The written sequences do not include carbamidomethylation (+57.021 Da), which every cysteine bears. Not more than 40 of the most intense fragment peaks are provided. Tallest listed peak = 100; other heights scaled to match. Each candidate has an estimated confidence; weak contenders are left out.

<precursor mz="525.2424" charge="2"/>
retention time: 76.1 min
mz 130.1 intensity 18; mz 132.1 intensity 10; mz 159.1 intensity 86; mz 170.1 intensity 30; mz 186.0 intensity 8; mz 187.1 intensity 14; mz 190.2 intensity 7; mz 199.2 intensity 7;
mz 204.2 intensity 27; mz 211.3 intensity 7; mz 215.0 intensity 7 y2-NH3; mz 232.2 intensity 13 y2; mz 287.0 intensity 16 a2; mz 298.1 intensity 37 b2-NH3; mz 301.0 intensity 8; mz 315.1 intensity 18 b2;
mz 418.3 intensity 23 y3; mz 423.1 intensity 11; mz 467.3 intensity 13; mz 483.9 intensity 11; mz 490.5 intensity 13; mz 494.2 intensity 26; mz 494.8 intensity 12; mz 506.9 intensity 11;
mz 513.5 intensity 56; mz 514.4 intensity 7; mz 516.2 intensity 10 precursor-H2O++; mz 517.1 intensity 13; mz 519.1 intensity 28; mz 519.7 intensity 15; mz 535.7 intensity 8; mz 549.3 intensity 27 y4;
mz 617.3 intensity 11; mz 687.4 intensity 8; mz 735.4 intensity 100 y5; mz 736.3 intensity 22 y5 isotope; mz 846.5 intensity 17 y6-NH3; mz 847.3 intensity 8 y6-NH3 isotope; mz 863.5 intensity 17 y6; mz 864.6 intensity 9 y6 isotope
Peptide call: WQWMWGR - 99%
Mods: none
Molecular formula: C51H64N14O9S
Mass error: +0.1 ppm
Order not fixed by the main ion series: G6-R7

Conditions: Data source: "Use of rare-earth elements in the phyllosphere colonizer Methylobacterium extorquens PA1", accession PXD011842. Biological source: Methylorubrum extorquens PA1. Experimental condition: strain: PA1; material: bacterial cells; setting: in planta (Arabidopsis thaliana phyllosphere). The digestion used trypsin. Acquired on Orbitrap Fusion with HCD. Fragments were measured at unit resolution, so match them within 0.5 m/z.